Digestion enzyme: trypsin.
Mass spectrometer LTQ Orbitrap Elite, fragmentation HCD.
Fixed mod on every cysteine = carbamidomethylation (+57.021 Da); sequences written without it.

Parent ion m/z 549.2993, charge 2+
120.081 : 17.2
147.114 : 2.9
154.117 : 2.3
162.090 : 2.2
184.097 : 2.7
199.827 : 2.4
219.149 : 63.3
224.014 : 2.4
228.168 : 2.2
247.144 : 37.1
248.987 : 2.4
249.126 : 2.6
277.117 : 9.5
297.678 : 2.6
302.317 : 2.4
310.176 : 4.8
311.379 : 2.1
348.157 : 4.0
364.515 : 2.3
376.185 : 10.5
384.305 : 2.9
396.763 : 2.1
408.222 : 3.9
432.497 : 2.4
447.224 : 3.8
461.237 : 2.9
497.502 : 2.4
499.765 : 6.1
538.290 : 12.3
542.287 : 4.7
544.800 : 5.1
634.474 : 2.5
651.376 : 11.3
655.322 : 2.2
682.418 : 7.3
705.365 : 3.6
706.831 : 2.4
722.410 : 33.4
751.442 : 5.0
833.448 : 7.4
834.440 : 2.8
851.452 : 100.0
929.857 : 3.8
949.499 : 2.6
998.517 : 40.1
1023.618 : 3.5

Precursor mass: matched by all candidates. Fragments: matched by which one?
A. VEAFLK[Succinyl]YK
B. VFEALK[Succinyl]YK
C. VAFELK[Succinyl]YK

B, peptide VFEALK[Succinyl]YK. Matching b and y ions: 7 for A, 11 for B and 7 for C.

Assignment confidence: very high
Explained peaks: 120.081 imm F; 147.114 y1; 219.149 a2; 247.144 b2; 249.126 internal-FE-CO; 277.117 internal-FE; 310.176 y2; 348.157 internal-FEA; 376.185 b3; 447.224 b4; 461.237 internal-FEAL; 499.765 y7^2+; 538.290 y3; 542.287 internal-EALK[Succinyl]; 651.376 y4; 722.410 y5; 833.448 y6-H2O; 851.452 y6; 998.517 y7